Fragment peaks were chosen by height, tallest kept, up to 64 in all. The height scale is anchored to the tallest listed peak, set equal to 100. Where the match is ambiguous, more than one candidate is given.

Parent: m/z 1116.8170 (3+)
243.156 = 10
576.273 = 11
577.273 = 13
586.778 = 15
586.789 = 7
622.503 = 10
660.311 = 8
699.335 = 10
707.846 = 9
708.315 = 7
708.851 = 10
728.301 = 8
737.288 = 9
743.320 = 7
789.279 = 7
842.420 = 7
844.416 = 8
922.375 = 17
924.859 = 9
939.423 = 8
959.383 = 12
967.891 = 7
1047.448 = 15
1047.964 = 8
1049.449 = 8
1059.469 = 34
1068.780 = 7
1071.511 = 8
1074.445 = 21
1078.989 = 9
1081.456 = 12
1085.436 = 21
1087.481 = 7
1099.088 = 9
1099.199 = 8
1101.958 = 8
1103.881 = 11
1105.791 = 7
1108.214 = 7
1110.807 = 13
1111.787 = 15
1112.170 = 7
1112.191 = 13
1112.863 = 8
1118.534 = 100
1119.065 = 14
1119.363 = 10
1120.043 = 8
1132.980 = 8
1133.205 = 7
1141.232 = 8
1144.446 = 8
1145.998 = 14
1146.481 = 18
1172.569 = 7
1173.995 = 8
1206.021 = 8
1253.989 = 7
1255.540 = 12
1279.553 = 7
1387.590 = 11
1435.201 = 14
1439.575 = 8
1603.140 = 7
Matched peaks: 842.420 [y7] | 1059.469 [y9 +GC[Carbamidomethyl]] | 1172.569 [y10 +L] | 586.778 [y10 2+] | 707.846 [y12 2+ +LE] | 1047.448 [y18 2+] | 576.273 [b5] | 922.375 [b8 +C[Carbamidomethyl]GE] | 1085.436 [b9 +Y] | 1255.540 [b11 +GI] | 1173.995 [b21 2+] | 699.335 [y12-NH3 2+] | 1439.575 [b25-NH3 2+] | 1110.807 [prec-H2O 3+]
Proposed sequence: KNAFDC[Carbamidomethyl]GEYGIGC[Carbamidomethyl]C[Carbamidomethyl]TNSLELGC[Carbamidomethyl]DC[Carbamidomethyl]LGHIK (90%)
Precursor error: +4.6 ppm
Explained intensity: 25%
Cleavages seen: 9 of 28
Precursor neutral mass: 3347.429 Da
Order not fixed by the main ion series: K1-D5, C6-E8, G10-I11, G12-S17, L18-E19, D23-K29

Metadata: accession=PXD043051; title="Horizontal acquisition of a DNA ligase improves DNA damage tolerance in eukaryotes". Taxon: Adineta vaga. The protein sample was treated with trypsin for digestion. Source instrument: timsTOF Pro.